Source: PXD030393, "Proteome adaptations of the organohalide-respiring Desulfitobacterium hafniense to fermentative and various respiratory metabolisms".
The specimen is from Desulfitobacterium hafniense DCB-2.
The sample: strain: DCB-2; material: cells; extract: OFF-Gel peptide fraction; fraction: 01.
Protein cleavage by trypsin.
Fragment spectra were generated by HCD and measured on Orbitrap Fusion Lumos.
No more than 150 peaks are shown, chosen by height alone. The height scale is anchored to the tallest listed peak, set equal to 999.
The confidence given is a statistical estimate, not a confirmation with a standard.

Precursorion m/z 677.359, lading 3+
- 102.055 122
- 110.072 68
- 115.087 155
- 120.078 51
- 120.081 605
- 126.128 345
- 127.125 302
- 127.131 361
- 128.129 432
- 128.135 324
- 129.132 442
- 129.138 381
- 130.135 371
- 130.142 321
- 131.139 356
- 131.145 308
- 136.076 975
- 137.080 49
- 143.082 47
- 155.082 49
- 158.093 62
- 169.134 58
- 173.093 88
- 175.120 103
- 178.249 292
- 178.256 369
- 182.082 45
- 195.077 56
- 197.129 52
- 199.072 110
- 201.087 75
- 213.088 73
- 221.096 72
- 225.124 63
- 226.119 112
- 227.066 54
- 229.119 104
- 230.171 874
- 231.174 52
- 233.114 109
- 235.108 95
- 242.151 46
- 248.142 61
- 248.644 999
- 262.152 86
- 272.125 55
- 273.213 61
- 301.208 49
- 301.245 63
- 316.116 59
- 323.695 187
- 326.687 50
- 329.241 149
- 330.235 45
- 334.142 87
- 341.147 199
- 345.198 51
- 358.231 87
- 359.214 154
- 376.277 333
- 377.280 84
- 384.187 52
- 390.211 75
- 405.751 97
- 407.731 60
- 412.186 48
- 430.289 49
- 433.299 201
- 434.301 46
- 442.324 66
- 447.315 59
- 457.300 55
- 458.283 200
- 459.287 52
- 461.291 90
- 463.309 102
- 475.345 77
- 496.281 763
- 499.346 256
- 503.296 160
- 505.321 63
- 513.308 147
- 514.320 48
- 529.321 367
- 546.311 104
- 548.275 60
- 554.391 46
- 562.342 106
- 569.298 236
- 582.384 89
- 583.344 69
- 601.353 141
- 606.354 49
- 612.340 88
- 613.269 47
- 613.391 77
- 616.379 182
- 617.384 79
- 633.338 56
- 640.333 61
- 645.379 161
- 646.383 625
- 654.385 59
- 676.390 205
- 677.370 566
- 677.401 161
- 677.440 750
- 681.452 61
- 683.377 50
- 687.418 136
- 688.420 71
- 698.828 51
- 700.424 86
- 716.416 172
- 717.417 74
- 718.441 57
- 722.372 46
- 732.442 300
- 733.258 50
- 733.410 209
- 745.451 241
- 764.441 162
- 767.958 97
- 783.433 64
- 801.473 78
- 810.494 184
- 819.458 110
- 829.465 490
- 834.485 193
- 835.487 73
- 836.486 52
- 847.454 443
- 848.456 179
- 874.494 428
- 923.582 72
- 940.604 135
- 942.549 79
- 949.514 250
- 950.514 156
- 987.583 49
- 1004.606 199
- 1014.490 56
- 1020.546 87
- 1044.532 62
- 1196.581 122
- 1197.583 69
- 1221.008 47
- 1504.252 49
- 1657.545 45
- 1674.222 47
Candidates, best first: {"[+229.1629]-EVAFGNYADFAILQSR": "99%"}
Modifications: a TMT 6/10/11-plex tag on the N-terminus
Matched intensity: 42%
Bond coverage: 14 of 15
Protein: Carbamoyltransferase (Dhaf_3636, B8FQW6)
Location: 75-90
Species: Desulfitobacterium hafniense
Neutral mass: 2029.055 Da
Interpreted peaks: 136.076 -> immonium Y; 230.171 -> intact tag; 120.081 -> immonium F; 847.454 -> b6; 129.132 -> tag reporter; 128.129 -> tag reporter; 129.138 -> tag reporter; 130.135 -> tag reporter; 529.321 -> b3; 127.131 -> tag reporter; 131.139 -> tag reporter; 126.128 -> tag reporter; 128.135 -> tag reporter; 130.142 -> tag reporter; 131.145 -> tag reporter; 127.125 -> tag reporter; 949.514 -> y8; 733.410 -> b5; 458.283 -> b2; 834.485 -> y7; 616.379 -> y5; 848.456 -> b6 isotope; 503.296 -> y4; 950.514 -> y8 isotope; 359.214 -> b1; 687.418 -> y6; 1196.581 -> b9; 102.055 -> immonium E; 819.458 -> a6; 175.120 -> y1; 334.142 -> int ADF; 1020.546 -> y9; 262.152 -> y2; 617.384 -> y5 isotope; 390.211 -> y3; 835.487 -> y7 isotope; 688.420 -> y6 isotope; 1197.583 -> b9 isotope; 158.093 -> y1-NH3; 640.333 -> y11-H2O 2+; 836.486 -> y7 2nd isotope; 231.174 -> intact tag isotope; 459.287 -> b2 isotope; 430.289 -> a2; 137.080 -> immonium Y isotope